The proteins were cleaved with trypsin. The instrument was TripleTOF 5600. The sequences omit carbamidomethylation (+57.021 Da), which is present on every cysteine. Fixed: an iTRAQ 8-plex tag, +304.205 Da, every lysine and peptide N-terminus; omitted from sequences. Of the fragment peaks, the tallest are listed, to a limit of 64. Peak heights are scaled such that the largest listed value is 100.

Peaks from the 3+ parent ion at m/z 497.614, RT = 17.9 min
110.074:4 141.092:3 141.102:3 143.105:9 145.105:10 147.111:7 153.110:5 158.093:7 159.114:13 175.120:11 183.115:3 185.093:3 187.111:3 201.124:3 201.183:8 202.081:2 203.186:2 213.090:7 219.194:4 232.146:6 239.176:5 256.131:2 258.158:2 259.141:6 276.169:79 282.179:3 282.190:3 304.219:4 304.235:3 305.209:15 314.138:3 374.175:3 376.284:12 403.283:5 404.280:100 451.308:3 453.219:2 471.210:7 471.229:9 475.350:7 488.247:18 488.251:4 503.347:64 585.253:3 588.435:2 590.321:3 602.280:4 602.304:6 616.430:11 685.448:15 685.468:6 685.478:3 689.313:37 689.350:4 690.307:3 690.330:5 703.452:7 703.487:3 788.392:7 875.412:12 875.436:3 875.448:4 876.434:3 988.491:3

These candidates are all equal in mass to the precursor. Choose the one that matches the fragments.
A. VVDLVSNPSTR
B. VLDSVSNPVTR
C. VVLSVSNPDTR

Result: C, VVLSVSNPDTR.

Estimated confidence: 99%
Fragment annotation: 158.09 -> y1-NH3, 175.12 -> y1, 201.12 -> int. LS, 202.08 -> int. SN, 258.16 -> y2-H2O, 259.14 -> y2-NH3, 276.17 -> y2, 305.21 -> whole tag, 376.28 -> a1, 404.28 -> b1, 471.23 -> y4-NH3, 475.35 -> a2, 488.25 -> y4, 503.35 -> b2, 585.25 -> y5-NH3, 588.44 -> a3, 602.28 -> y5, 616.43 -> b3, 685.45 -> b4-H2O, 689.31 -> y6, 703.45 -> b4, 788.39 -> y7, 875.41 -> y8, 988.49 -> y9